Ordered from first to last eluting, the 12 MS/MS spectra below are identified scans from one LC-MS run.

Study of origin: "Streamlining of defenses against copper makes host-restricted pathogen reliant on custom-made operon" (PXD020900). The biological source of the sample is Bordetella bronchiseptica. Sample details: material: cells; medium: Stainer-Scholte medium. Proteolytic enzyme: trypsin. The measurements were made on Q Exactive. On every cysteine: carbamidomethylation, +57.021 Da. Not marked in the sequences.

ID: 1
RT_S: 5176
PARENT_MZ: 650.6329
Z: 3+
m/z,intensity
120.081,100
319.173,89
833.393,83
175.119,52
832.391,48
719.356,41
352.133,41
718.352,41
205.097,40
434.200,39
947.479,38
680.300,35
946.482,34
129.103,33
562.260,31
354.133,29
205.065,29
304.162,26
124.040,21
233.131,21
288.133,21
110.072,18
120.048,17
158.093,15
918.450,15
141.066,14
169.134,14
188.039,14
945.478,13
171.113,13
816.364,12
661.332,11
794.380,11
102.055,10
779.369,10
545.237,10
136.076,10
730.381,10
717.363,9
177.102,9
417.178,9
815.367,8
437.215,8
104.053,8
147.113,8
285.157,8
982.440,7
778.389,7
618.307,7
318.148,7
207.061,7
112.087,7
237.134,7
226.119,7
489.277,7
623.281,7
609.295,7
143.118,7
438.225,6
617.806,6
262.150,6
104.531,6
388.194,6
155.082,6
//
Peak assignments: 175.12 [y1]; 304.16 [y2]; 623.28 [y5]; 680.30 [y6]; 779.37 [y7]; 171.11 [b2]; 285.16 [b3]; 158.09 [y1-NH3]; 143.12 [a2]; 102.06 [immonium E]; 112.09 [immonium R-NH3]; 120.08 [immonium F]
Potential peptides:
1) LGNAKEEANEDVGGFDER (prob. 0.90)

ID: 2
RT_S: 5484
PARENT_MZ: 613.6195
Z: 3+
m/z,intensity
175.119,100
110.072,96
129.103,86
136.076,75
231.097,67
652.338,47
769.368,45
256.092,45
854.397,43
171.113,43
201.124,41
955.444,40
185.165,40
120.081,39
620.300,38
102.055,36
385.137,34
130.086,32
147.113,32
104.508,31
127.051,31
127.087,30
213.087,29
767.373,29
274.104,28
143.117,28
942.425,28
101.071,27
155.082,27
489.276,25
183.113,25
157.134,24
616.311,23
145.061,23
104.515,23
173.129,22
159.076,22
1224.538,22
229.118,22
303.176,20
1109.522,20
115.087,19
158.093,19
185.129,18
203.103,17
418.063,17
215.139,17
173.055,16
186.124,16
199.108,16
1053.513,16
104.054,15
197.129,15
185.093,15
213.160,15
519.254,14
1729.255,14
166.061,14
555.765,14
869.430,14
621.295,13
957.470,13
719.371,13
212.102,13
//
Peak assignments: 175.12 [y1]; 489.28 [y4]; 652.34 [y5]; 767.37 [y6]; 854.40 [y7]; 955.44 [y8]; 1109.52 [y10]; 1224.54 [y11]; 173.06 [b2]; 274.10 [b3]; 158.09 [y1-NH3]; 256.09 [b3-H2O]; 385.14 [b4-H2O]; 145.06 [a2]; 102.06 [immonium E]; 136.08 [immonium Y]
Potential peptides:
1) GDTEVLDGPTSDYGKER (prob. 0.99)

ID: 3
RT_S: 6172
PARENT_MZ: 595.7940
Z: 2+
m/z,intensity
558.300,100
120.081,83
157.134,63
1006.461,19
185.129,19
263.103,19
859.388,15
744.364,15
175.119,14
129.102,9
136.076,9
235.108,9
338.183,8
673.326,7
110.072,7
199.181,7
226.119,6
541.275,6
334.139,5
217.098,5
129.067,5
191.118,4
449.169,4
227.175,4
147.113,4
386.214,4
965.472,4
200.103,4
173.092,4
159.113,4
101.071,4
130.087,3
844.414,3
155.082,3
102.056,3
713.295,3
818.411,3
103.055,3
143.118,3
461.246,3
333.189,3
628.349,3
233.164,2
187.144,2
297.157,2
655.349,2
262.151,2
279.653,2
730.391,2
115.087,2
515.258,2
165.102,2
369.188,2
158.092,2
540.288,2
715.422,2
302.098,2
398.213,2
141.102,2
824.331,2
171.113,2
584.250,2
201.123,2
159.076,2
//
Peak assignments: 175.12 [y1]; 262.15 [y2]; 333.19 [y3]; 461.25 [y4]; 558.30 [y5]; 279.65 [y5²⁺]; 673.33 [y6]; 744.36 [y7]; 859.39 [y8]; 1006.46 [y9]; 185.13 [b2]; 158.09 [y1-NH3]; 540.29 [y5-H2O]; 541.28 [y5-NH3]; 157.13 [a2]; 159.08 [internal AS]; 226.12 [internal PQ]; 235.11 [internal FD-CO]; 263.10 [internal FD]; 297.16 [internal PQA]; 302.10 [internal DAD]; 334.14 [internal FDA]; 449.17 [internal FDAD]; 101.07 [immonium Q]; 120.08 [immonium F]
Potential peptides:
1) AIFDADPQASR (prob. 0.99)
Apparently also in the isolation window: AGAFDTIEPNR/2 at m/z 595.79, with 129.07 [b2]; 200.10 [b3]; 386.21 [y3]; 515.26 [y4]; 844.41 [y7]

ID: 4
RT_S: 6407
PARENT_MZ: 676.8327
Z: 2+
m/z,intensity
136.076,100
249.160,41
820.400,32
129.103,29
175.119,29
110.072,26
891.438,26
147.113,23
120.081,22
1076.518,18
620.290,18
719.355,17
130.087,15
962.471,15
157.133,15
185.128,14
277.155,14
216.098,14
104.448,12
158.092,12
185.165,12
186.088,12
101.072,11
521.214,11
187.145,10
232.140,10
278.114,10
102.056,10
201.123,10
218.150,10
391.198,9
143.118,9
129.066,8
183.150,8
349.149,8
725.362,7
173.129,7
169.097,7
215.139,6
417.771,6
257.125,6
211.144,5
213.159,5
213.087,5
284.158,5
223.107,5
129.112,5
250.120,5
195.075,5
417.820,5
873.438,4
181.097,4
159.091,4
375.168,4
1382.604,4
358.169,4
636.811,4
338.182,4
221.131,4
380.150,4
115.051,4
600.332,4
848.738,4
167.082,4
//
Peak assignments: 175.12 [y1]; 232.14 [y2]; 521.21 [y4]; 719.36 [y6]; 820.40 [y7]; 891.44 [y8]; 962.47 [y9]; 1076.52 [y10]; 277.16 [b2]; 391.20 [b3]; 158.09 [y1-NH3]; 249.16 [a2]; 173.13 [internal TV-CO]; 186.09 [internal NA]; 201.12 [internal TV]; 250.12 [internal YN-CO]; 257.13 [internal NAA]; 278.11 [internal YN]; 349.15 [internal YNA]; 102.06 [immonium E]; 136.08 [immonium Y]
Potential peptides:
1) LYNAATVVCEGR (prob. 0.99)

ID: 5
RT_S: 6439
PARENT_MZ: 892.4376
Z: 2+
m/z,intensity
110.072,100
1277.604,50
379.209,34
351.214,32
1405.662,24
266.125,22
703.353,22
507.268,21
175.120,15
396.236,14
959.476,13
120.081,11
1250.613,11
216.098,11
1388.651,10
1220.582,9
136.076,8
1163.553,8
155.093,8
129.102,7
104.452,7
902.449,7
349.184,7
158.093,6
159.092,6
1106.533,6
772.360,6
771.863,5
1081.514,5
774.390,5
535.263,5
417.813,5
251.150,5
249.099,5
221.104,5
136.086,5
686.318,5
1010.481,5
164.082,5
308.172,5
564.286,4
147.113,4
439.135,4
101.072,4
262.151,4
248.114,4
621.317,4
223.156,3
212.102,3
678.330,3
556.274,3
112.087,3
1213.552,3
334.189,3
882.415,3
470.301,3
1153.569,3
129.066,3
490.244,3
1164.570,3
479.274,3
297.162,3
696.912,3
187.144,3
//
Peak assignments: 175.12 [y1]; 262.15 [y2]; 349.18 [y3]; 535.26 [y4]; 703.35 [y6]; 774.39 [y7]; 902.45 [y9]; 959.48 [y10]; 1106.53 [y11]; 1163.55 [y12]; 1220.58 [y13]; 1277.60 [y14]; 1405.66 [y15]; 771.86 [y16²⁺]; 129.07 [b2]; 379.21 [b4]; 507.27 [b5]; 564.29 [b6]; 621.32 [b7]; 678.33 [b8]; 882.42 [b10]; 1010.48 [b12]; 1081.51 [b13]; 158.09 [y1-NH3]; 490.24 [b5-NH3]; 101.07 [a2]; 351.21 [a4]; 479.27 [a5]; 223.16 [internal LH-CO]; 251.15 [internal LH]; 266.13 [internal HQ]; 308.17 [internal GLH]; 110.07 [immonium H]; 112.09 [immonium R-NH3]; 120.08 [immonium F]; 159.09 [immonium W]; 772.36 [y16²⁺ isotope]
Potential peptides:
1) AGLHQGGGFGGAAPAWSSR (prob. 0.99)

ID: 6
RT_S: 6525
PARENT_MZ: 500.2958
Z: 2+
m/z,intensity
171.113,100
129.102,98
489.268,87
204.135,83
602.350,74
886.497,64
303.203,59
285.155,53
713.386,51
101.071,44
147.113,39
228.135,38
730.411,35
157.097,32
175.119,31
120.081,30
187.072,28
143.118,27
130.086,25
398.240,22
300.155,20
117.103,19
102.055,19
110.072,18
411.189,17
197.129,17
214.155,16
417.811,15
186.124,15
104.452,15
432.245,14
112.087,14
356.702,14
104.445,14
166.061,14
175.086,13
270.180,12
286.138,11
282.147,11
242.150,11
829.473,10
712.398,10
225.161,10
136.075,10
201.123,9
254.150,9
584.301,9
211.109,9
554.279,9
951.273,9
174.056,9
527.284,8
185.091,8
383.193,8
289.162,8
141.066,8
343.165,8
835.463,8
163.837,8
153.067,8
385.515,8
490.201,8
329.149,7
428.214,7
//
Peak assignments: 147.11 [y1]; 204.14 [y2]; 303.20 [y3]; 432.25 [y4]; 489.27 [y5]; 602.35 [y6]; 730.41 [y7]; 829.47 [y8]; 886.50 [y9]; 171.11 [b2]; 270.18 [b3]; 398.24 [b4]; 129.10 [y1-H2O]; 130.09 [y1-NH3]; 186.12 [y2-H2O]; 712.40 [y7-H2O]; 713.39 [y7-NH3]; 356.70 [y7-H2O²⁺]; 835.46 [b9-H2O]; 143.12 [a2]; 157.10 [internal GV]; 187.07 [internal GE]; 214.16 [internal QI-CO]; 228.14 [internal VQ]; 242.15 [internal QI]; 282.15 [internal IGE-H2O]; 285.16 [internal GVQ]; 286.14 [internal GEV]; 300.16 [internal IGE]; 428.21 [internal QIGE]; 101.07 [immonium Q]; 102.06 [immonium E]
Potential peptides:
1) IGVQIGEVGK (prob. 0.99)

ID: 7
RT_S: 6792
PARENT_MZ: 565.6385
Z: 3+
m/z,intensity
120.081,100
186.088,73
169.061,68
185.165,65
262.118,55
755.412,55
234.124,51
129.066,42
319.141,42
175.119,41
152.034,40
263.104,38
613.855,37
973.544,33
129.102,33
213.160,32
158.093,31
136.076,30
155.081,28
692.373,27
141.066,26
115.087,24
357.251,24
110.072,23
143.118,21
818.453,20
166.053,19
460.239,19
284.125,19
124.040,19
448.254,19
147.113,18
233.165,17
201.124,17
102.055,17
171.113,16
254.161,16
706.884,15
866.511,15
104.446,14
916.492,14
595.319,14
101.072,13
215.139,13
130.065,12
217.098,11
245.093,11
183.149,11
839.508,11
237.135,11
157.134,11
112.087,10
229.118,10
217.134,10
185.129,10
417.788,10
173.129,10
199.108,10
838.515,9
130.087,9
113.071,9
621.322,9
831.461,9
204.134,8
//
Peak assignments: 175.12 [y1]; 448.25 [y4]; 595.32 [y5]; 692.37 [y6]; 973.54 [y9]; 613.86 [y11²⁺]; 706.88 [y13²⁺]; 755.41 [y14²⁺]; 186.09 [b2]; 169.06 [b2-NH3]; 158.09 [a2]; 284.13 [internal PGE]; 101.07 [immonium Q]; 102.06 [immonium E]; 112.09 [immonium R-NH3]; 120.08 [immonium F]
Potential peptides:
1) GQPGEPRPLAPFTATR (prob. 0.99)

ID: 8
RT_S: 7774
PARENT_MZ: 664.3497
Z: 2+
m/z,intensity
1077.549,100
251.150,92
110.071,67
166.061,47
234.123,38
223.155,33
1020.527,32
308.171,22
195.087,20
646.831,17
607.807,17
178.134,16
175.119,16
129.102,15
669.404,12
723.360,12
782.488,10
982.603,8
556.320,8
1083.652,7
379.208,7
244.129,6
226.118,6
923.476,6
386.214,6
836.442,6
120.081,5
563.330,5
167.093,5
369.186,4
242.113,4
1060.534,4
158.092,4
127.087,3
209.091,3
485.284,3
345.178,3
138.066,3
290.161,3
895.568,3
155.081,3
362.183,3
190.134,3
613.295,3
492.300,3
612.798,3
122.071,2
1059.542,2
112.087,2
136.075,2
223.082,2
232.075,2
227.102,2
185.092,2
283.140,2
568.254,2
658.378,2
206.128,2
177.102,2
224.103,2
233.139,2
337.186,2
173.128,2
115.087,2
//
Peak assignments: 175.12 [y1]; 379.21 [y3]; 563.33 [y5]; 723.36 [y6]; 362.18 [y6²⁺]; 836.44 [y7]; 923.48 [y8]; 1020.53 [y9]; 1077.55 [y10]; 607.81 [y11²⁺]; 251.15 [b2]; 308.17 [b3]; 158.09 [y1-NH3]; 1059.54 [y10-H2O]; 233.14 [b2-H2O]; 290.16 [b3-H2O]; 223.16 [a2]; 127.09 [internal GP-CO]; 155.08 [internal GP]; 167.09 [internal HG-CO]; 185.09 [internal PS]; 195.09 [internal HG]; 224.10 [internal GPS-H2O]; 232.08 [internal CA]; 242.11 [internal GPS]; 110.07 [immonium H]; 112.09 [immonium R-NH3]; 120.08 [immonium F]
Potential peptides:
1) LHGPSICAIGFR (prob. 0.99)

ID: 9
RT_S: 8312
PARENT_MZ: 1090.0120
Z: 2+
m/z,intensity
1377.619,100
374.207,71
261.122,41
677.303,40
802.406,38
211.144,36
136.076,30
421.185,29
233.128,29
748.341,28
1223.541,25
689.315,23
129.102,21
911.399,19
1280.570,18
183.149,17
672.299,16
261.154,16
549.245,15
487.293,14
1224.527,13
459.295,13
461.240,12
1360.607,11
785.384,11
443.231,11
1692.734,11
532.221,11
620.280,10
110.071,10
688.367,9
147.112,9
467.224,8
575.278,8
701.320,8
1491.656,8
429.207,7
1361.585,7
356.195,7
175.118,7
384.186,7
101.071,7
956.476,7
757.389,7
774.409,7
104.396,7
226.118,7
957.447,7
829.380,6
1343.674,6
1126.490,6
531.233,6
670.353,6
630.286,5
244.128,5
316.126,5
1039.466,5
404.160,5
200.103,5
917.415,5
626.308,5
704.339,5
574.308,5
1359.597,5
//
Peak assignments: 147.11 [y1]; 261.15 [y2]; 421.19 [y3]; 549.25 [y4]; 620.28 [y5]; 677.30 [y6]; 748.34 [y7]; 911.40 [y8]; 1039.47 [y9]; 1126.49 [y10]; 1223.54 [y11]; 1280.57 [y12]; 1377.62 [y13]; 689.32 [y13²⁺]; 1491.66 [y14]; 1692.73 [y16]; 211.14 [b2]; 374.21 [b3]; 487.29 [b4]; 688.37 [b6]; 802.41 [b7]; 956.48 [b9]; 129.10 [y1-H2O]; 244.13 [y2-NH3]; 404.16 [y3-NH3]; 531.23 [y4-H2O]; 532.22 [y4-NH3]; 1359.60 [y13-H2O]; 1360.61 [y13-NH3]; 356.20 [b3-H2O]; 670.35 [b6-H2O]; 785.38 [b7-NH3]; 183.15 [a2]; 459.30 [a4]; 774.41 [a7]; 200.10 [internal AQ]; 233.13 [internal PY-CO]; 261.12 [internal PY]; 316.13 [internal SNN]; 429.21 [internal LSNN]; 461.24 [internal PYLS]; 467.22 [internal PGPSQ]; 575.28 [internal PYLSN]; 630.29 [internal PGPSQY]; 101.07 [immonium Q]; 136.08 [immonium Y]
Potential peptides:
1) IPYLSNNPGPSQYAGAQCNK (prob. 0.99)

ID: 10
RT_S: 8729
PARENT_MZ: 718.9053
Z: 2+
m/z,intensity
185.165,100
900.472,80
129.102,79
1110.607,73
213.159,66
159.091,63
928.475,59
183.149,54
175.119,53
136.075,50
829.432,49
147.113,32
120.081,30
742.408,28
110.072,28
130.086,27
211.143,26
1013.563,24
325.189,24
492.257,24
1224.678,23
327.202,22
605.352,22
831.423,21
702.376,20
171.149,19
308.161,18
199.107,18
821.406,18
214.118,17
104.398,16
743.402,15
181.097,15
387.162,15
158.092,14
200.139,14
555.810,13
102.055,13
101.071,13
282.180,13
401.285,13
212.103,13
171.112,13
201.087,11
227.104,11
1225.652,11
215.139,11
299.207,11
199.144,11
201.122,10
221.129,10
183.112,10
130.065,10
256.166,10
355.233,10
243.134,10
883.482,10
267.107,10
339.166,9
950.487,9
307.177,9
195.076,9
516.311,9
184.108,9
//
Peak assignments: 175.12 [y1]; 492.26 [y4]; 605.35 [y5]; 742.41 [y6]; 829.43 [y7]; 900.47 [y8]; 1013.56 [y9]; 1110.61 [y10]; 555.81 [y10²⁺]; 213.16 [b2]; 327.20 [b3]; 158.09 [y1-NH3]; 185.17 [a2]; 299.21 [a3]; 282.18 [internal PIA]; 325.19 [internal NPI]; 110.07 [immonium H]
Potential peptides:
1) LVNPIASHLSVMR (prob. 0.99)

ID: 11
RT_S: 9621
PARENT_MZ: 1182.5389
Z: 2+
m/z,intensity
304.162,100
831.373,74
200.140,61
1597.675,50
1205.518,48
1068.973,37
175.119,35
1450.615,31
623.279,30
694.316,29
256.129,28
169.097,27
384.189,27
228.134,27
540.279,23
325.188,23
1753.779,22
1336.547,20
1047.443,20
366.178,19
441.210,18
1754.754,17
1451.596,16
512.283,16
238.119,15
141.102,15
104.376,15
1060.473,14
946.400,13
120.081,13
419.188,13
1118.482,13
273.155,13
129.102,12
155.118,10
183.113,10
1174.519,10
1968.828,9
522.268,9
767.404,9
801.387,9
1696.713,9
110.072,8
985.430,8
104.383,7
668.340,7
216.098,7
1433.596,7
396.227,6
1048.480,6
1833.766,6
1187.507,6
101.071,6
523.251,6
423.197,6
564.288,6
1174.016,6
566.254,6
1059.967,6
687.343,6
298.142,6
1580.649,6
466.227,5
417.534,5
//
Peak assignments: 175.12 [y1]; 304.16 [y2]; 419.19 [y3]; 566.25 [y4]; 623.28 [y5]; 694.32 [y6]; 831.37 [y7]; 946.40 [y8]; 1047.44 [y9]; 1118.48 [y10]; 1205.52 [y11]; 1336.55 [y12]; 1450.62 [y13]; 1597.68 [y14]; 1753.78 [y16]; 1968.83 [y18]; 1068.97 [y20²⁺]; 228.13 [b2]; 325.19 [b3]; 396.23 [b4]; 668.34 [b7]; 767.40 [b8]; 1187.51 [y11-H2O]; 1580.65 [y14-NH3]; 1059.97 [y20-H2O²⁺]; 1060.47 [y20-NH3²⁺]; 466.23 [b5-NH3]; 200.14 [a2]; 1174.02 [p-NH3²⁺]; 141.10 [internal PA-CO]; 169.10 [internal PA]; 216.10 [internal SQ]; 238.12 [internal PAS-H2O]; 256.13 [internal PAS]; 384.19 [internal PASQ]; 441.21 [internal PASQG]; 540.28 [internal PASQGV]; 101.07 [immonium Q]; 110.07 [immonium H]; 120.08 [immonium F]; 1174.52 [p-NH3²⁺ isotope]
Potential peptides:
1) NLPASQGVFNMSATDHAGFDER (prob. 0.99)

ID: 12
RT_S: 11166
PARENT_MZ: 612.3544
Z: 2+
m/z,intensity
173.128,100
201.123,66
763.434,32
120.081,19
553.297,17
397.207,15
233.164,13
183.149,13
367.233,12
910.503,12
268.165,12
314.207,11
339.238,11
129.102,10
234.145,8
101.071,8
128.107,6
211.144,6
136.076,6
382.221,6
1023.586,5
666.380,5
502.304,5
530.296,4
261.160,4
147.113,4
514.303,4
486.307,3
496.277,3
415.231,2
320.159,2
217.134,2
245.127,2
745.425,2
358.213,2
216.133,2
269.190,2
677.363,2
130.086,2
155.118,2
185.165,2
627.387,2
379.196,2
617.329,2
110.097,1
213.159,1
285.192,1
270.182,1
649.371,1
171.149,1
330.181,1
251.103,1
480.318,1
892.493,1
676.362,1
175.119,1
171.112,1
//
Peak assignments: 147.11 [y1]; 234.15 [y2]; 397.21 [y3]; 496.28 [y4]; 553.30 [y5]; 666.38 [y6]; 763.43 [y7]; 382.22 [y7²⁺]; 910.50 [y8]; 1023.59 [y9]; 201.12 [b2]; 314.21 [b3]; 129.10 [y1-H2O]; 130.09 [y1-NH3]; 216.13 [y2-H2O]; 379.20 [y3-H2O]; 745.43 [y7-H2O]; 892.49 [y8-H2O]; 173.13 [a2]; 171.11 [internal IG]; 183.15 [internal PI-CO]; 185.17 [internal VI-CO]; 211.14 [internal PI]; 213.16 [internal VI]; 217.13 [internal FP-CO]; 233.16 [internal IF-CO]; 245.13 [internal FP]; 251.10 [internal YS]; 261.16 [internal IF]; 268.17 [internal PIG]; 270.18 [internal IGV]; 320.16 [internal GVY]; 358.21 [internal IFP]; 367.23 [internal PIGV]; 415.23 [internal FPIG]; 530.30 [internal PIGVY]; 617.33 [internal PIGVYS]; 120.08 [immonium F]; 136.08 [immonium Y]
Potential peptides:
1) TVIFPIGVYSK (prob. 0.99)